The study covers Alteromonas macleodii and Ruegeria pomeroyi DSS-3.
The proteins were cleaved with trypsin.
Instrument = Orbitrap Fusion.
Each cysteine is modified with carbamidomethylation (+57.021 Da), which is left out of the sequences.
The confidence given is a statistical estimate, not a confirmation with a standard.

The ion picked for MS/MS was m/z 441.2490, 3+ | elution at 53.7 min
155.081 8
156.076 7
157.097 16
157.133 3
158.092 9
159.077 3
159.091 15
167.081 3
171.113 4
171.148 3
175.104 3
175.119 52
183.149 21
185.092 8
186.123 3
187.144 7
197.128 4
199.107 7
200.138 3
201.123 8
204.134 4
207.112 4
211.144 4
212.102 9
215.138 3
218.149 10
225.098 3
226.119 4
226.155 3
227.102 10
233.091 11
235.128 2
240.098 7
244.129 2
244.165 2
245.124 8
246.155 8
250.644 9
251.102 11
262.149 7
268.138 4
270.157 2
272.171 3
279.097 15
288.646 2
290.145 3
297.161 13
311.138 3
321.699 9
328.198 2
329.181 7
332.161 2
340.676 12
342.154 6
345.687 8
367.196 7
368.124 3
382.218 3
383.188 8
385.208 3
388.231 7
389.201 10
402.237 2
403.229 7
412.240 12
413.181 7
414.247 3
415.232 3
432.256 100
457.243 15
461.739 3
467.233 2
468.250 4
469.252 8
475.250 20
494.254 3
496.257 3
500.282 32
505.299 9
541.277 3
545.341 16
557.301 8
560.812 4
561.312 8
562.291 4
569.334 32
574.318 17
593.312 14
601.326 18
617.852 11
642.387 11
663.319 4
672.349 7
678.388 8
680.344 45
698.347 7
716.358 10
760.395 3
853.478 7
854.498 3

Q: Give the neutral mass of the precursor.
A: Multiplying (m/z − 1.00728) by 3 gives a neutral mass of 1320.725 Da.

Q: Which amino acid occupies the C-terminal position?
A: Arginine, symbol R.

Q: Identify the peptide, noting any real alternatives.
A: SPQRPNPIGLSR
Confidence in the match: 0.99
Alternatives: none

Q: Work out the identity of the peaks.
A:
- 157.097: a2
- 158.092: y1-NH3
- 167.081: b2-H2O
- 171.113: IG internal
- 175.119: y1
- 183.149: PI-CO internal
- 185.092: b2
- 201.123: LS internal
- 211.144: PI internal
- 212.102: PN internal
- 226.119: PQ internal
- 235.128: b4²⁺
- 245.124: y2-NH3
- 262.149: y2
- 321.699: y6²⁺
- 332.161: b6-NH3²⁺
- 340.676: b6²⁺
- 382.218: PQR internal
- 389.201: b7²⁺
- 412.240: y11³⁺
- 414.247: y4-H2O
- 415.232: y4-NH3
- 432.256: y4
- 469.252: b4
- 496.257: QRPN internal
- 505.299: y9²⁺
- 545.341: y5
- 560.812: y10-NH3²⁺
- 569.334: y10²⁺
- 574.318: b11²⁺
- 593.312: PQRPN internal
- 617.852: y11²⁺
- 642.387: y6
- 663.319: b6-NH3
- 680.344: b6
- 853.478: y8
Likely co-fragmented peptide: YDTPLDR [z=2] - b2 279.097, y2 290.145, y3 403.229, y4 500.282, y5 601.326, y6 716.358